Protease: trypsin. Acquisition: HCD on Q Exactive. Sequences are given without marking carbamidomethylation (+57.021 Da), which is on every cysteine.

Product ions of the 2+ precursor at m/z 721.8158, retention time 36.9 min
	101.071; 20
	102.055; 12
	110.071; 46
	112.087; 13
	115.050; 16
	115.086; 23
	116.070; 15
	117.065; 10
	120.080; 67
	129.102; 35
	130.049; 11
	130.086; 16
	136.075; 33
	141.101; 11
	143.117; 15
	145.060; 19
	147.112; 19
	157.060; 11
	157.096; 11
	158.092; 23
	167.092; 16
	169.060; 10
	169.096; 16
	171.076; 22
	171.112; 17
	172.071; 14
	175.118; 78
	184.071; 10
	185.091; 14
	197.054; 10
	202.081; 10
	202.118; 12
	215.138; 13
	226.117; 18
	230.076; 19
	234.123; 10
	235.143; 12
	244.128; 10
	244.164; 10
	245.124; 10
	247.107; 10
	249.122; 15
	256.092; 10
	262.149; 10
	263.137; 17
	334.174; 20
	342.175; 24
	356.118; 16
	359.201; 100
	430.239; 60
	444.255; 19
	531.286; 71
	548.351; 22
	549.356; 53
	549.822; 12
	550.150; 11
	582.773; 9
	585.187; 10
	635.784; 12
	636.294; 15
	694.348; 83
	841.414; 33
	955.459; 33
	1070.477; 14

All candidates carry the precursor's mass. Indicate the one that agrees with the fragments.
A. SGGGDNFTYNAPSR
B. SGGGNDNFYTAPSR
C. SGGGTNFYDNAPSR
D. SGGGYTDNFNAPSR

Selected: B, SGGGNDNFYTAPSR.

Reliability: 0.99
Marked peaks:
359.201	y3+
694.348	y6+
175.118	y1+
531.286	y5+
120.080	Imm-F
430.239	y4+
955.459	y8+
841.414	y7+
136.075	Imm-Y
342.175	y3-NH3+
158.092	y1-NH3+
230.076	int(ND)
145.060	b2+
169.096	int(AP)
356.118	b5-NH3+
115.050	int(GG)
185.091	int(PS)
1070.477	y9+
172.071	int(GN)
112.087	Imm-R-NH3
141.101	int(AP-CO)
157.096	int(PS-CO)
117.065	a2+
585.187	b7-NH3+
245.124	y2-NH3+
262.149	y2+
184.071	b3-H2O+
202.081	b3+